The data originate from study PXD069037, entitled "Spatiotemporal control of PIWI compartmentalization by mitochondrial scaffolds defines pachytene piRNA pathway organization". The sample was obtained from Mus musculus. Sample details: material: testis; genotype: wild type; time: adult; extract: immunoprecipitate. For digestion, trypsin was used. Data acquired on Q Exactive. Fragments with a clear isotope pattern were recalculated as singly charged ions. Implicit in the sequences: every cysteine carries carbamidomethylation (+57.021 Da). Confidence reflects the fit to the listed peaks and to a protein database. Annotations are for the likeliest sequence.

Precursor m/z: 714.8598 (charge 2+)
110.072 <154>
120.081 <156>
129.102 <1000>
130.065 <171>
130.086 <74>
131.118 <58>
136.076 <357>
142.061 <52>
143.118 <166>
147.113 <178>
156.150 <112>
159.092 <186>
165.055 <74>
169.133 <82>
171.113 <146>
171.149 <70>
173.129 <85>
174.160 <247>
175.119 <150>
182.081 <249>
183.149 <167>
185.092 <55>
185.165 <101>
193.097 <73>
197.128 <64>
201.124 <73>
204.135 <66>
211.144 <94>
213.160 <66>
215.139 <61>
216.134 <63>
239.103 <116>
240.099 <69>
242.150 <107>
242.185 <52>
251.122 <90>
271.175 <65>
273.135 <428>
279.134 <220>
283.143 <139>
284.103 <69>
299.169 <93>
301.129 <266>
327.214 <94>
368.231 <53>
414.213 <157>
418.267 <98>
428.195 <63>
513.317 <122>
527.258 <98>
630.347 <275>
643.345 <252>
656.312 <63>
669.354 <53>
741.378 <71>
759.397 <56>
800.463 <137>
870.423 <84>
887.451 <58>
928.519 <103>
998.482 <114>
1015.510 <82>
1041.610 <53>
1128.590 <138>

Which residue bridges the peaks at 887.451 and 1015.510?
They sit 128.059 apart, and that matches glutamine (Q) (residue mass 128.059).

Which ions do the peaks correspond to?
147.113 y1 +K | 418.267 y4 +GTI | 630.347 y6 +PD | 759.397 y7 +E | 887.451 y8 +Q | 1015.510 y9 +Q | 1128.590 y10 +L | 301.129 b2 +NW | 414.213 b3 +L | 129.102 y1-18 | 130.086 y1-17 | 242.185 y2-18 | 741.378 y7-18 | 870.423 y8-17 | 998.482 y9-17 | 284.103 b2-17 | 273.135 a2 | 159.092 immonium W

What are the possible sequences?
NWLQQEPDGTIK [99%]

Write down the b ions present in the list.
b2 and b3.

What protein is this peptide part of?
Immunoglobulin kappa chain variable 9-120 (Igkv9-120, P01639), residues 56 to 67; the same sequence is also encoded elsewhere (other genes: 1).